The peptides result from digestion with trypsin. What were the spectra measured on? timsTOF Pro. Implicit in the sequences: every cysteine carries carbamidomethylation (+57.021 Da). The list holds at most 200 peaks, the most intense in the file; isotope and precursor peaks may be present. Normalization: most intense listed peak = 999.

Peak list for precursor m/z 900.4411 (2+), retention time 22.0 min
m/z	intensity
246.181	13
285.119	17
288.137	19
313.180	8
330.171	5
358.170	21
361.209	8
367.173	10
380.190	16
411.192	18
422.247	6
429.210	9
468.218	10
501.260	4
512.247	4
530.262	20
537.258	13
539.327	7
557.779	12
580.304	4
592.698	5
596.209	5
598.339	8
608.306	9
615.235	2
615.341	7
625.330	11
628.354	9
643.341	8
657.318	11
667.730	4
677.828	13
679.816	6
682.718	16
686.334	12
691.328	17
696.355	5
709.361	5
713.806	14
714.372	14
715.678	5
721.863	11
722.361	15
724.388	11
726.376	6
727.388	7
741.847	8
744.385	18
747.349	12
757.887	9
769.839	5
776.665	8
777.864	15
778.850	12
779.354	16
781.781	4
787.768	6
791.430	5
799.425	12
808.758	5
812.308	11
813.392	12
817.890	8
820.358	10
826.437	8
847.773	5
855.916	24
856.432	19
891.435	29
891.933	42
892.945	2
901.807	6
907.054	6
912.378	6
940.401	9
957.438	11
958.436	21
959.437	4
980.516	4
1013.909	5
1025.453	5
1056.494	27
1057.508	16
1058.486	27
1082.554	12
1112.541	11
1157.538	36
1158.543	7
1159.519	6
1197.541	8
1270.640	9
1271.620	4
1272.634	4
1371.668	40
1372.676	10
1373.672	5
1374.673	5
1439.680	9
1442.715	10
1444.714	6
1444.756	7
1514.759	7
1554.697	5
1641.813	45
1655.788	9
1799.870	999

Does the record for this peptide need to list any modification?
No modifications to list.

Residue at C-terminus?
K (lysine).

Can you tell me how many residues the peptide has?
Length: 17 residues.

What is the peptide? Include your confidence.
1. ASQAATLTVHESNEDVK	0.99

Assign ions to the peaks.
246.181 y(2), 358.170 b(4), 361.209 y(3), 411.192 b(5)-18, 429.210 b(5), 512.247 b(6)-18, 530.262 b(6), 625.330 b(7)-18, 643.341 b(7), 677.828 y(12)-17^2+, 686.334 y(12)^2+, 691.328 y(6), 721.863 y(13)^2+, 722.361 y(13)^2+ isotope, 726.376 b(8)-18, 744.385 b(8), 777.864 b(15)^2+, 820.358 y(7), 826.437 b(9)-17, 855.916 y(16)-18^2+, 891.435 precursor-18^2+, 891.933 precursor-17^2+, 940.401 y(8)-17, 957.438 y(8), 980.516 b(10), 1056.494 y(9), 1157.538 y(10), 1158.543 y(10) isotope, 1270.640 y(11), 1371.668 y(12), 1372.676 y(12) isotope, 1373.672 y(12) 2nd isotope, 1374.673 y(12) 3rd isotope, 1439.680 b(14), 1442.715 y(13), 1554.697 b(15), 1641.813 y(15), 1799.870 precursor

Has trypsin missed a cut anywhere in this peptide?
It has none.

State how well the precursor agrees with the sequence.
The calculated m/z equals 900.4421; accordingly, the error equals -1.2 ppm.